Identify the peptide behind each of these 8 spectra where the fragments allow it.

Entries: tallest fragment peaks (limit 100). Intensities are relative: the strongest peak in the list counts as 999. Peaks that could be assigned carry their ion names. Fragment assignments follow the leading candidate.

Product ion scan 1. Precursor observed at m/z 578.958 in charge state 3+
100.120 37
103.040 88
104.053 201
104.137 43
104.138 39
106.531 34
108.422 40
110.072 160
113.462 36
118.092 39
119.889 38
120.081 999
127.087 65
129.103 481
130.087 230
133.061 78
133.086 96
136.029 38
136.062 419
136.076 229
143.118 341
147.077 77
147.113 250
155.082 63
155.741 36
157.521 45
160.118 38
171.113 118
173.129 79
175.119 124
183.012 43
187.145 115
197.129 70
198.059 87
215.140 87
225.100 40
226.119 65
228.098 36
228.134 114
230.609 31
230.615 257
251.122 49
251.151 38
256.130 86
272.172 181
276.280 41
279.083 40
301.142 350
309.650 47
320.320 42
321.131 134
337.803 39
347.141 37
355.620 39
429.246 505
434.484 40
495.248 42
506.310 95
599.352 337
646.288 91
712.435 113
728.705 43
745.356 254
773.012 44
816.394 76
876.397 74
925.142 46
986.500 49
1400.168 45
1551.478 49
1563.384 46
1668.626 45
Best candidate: none found

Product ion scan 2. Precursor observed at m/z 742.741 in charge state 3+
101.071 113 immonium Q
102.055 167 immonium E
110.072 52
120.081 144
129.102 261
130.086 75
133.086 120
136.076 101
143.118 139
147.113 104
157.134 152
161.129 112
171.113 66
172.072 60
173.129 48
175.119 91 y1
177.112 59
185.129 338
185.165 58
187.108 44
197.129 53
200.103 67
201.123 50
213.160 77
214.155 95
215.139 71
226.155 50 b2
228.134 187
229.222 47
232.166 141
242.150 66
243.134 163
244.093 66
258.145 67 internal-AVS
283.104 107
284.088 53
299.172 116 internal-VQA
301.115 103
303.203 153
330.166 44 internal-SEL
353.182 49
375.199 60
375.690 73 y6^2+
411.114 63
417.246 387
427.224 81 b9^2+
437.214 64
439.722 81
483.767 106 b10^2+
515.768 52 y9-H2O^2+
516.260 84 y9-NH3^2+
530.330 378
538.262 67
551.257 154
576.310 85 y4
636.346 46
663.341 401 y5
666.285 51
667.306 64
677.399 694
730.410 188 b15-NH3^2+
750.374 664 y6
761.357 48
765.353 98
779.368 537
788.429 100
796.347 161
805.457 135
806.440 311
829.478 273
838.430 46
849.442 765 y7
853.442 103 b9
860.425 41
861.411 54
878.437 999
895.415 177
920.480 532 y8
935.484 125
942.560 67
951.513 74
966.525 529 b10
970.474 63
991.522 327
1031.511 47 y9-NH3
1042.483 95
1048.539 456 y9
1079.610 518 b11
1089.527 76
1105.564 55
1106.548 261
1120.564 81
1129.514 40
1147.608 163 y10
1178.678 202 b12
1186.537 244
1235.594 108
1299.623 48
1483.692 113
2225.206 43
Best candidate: KPAGPSVSELIVQAVSSSK[+57.0215]ER (prob. 50%) / KPAGPSVSELIVQAVSSSKE[+57.0215]R (prob. 25%)
These differ only in where the modification sits.

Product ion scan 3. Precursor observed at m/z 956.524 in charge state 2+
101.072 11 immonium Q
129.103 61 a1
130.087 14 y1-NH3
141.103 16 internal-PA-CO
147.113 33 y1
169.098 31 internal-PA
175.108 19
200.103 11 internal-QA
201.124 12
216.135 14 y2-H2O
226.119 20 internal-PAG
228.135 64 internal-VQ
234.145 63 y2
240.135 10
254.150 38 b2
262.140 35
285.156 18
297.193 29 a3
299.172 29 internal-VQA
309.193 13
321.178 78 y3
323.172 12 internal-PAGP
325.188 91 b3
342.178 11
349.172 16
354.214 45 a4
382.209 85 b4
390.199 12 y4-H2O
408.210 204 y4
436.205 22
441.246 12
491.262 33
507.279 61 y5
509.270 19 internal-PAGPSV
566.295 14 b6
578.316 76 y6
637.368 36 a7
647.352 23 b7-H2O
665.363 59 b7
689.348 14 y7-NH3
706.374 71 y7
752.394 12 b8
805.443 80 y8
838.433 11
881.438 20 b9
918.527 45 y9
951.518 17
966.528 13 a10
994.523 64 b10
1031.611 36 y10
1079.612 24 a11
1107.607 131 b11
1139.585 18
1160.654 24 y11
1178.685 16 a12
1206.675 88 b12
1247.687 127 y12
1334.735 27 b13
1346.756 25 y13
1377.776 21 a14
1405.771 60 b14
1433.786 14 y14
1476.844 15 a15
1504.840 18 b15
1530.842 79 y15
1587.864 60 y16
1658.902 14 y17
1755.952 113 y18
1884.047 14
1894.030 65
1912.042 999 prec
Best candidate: [+27.9949]-KPAGPSVSELIVQAVSSSK (prob. 90%)
Protein match: Histone H1.1 (H1-1, P43275)

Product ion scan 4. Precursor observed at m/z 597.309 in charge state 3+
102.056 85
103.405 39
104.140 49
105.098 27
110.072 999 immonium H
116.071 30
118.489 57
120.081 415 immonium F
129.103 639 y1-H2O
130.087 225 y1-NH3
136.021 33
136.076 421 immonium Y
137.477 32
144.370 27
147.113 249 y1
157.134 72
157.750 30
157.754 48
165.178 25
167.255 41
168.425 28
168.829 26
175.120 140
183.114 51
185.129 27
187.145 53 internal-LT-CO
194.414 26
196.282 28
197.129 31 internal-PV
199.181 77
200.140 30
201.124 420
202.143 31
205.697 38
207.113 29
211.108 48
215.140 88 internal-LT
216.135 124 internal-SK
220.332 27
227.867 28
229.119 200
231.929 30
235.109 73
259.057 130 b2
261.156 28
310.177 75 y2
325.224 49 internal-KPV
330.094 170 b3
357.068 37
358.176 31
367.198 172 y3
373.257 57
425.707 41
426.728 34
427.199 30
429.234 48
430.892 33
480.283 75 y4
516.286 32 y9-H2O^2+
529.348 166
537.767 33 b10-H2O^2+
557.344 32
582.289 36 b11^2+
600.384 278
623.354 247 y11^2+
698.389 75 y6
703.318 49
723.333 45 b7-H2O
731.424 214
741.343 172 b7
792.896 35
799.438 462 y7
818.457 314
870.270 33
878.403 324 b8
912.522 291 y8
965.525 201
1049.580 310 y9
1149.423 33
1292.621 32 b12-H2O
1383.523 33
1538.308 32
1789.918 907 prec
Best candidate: [+27.9949]-DDASKPVHLTAFLGYK (prob. 85%)
Protein match: Large ribosomal subunit protein uL3 (Rpl3, P27659)

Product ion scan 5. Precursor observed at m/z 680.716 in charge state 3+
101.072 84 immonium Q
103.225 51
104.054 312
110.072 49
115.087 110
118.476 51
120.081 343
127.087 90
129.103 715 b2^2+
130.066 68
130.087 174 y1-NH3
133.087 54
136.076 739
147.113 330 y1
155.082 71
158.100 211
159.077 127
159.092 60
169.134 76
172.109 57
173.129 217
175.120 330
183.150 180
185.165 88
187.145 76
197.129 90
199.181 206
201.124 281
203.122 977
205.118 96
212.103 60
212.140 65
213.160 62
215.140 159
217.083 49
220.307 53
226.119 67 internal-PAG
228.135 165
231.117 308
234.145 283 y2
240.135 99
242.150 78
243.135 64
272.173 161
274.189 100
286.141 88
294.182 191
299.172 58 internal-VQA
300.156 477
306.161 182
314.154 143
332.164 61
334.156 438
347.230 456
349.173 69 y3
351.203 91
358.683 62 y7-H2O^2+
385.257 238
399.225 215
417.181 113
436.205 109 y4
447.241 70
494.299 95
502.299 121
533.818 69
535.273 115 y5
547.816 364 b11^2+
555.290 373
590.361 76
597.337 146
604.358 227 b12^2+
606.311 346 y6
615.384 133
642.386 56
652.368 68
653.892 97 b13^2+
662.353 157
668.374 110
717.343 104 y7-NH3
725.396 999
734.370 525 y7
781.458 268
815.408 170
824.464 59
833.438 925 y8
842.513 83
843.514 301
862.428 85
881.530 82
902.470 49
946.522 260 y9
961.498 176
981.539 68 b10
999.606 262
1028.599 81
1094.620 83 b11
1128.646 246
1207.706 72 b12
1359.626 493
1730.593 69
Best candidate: KKPAGPSVSELIVQAVSS[+27.9949]SK (prob. 80%)

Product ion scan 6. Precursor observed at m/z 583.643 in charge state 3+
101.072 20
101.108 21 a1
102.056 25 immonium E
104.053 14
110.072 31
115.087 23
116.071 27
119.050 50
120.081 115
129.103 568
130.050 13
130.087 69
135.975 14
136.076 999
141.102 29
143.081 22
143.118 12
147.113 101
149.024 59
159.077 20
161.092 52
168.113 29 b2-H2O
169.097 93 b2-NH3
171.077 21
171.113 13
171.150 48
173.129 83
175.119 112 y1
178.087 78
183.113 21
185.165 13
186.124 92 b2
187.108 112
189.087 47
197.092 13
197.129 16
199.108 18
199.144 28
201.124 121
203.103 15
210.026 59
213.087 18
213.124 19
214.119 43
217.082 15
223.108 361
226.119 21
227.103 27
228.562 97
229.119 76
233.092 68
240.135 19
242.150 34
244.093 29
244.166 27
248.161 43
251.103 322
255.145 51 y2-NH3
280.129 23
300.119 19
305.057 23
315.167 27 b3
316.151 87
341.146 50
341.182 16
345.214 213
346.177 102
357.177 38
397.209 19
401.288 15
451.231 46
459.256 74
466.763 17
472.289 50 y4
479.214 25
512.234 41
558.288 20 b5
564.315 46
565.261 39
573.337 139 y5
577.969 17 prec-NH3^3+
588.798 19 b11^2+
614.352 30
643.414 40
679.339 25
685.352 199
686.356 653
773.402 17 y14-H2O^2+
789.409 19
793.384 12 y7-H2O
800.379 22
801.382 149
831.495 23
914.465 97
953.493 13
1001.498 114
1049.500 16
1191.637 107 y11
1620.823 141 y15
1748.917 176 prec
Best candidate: KGEKDIPGLTDTTVPR and a sodium ion in place of a proton (+21.982 Da), position not fixed by the fragments (prob. 40%)

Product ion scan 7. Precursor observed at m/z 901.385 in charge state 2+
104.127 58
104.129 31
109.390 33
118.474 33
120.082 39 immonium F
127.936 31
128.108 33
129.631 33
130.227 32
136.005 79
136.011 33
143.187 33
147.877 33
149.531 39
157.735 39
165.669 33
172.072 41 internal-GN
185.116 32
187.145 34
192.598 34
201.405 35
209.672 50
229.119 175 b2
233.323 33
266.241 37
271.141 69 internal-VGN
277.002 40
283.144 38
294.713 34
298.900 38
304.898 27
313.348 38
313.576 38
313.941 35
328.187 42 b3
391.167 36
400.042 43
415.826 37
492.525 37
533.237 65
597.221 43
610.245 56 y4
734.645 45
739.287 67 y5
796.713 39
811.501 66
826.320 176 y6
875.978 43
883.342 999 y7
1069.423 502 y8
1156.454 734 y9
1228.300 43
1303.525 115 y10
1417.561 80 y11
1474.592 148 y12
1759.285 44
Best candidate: LDVGNFSWGSEC[+57.0215]C[+57.0215]TR[+14.0157] (prob. 80%) / LDVGNFSWGSE[+14.0157]C[+57.0215]C[+57.0215]TR (prob. 5%)
These differ only in where the modification sits.
Protein match: Small ribosomal subunit protein eS8 (Rps8, P62242)

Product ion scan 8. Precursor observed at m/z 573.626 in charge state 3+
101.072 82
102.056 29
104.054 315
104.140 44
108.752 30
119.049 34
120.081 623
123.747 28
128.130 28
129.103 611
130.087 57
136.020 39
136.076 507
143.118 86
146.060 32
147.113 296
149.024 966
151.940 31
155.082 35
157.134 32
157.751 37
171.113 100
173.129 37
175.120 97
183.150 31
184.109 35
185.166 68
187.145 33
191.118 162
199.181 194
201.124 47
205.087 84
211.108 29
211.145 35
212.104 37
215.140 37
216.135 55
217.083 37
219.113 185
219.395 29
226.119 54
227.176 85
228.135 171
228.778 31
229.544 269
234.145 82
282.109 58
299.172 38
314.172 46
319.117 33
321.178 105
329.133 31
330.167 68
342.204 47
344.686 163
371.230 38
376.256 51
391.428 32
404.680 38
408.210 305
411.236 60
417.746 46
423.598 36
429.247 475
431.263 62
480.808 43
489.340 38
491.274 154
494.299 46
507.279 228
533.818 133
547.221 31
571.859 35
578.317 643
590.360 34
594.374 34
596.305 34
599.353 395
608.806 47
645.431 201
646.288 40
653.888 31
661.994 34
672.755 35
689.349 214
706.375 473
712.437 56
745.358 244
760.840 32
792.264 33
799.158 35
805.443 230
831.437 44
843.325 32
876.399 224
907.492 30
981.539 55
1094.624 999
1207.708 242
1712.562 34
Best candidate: unassigned

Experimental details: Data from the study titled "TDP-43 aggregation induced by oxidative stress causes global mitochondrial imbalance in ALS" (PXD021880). Origin (species): Mus musculus. For digestion, trypsin was used. Spectra were acquired on Q Exactive HF. These are deconvoluted peaks, so an ion of higher charge, the precursor included, can appear at its 1+ m/z.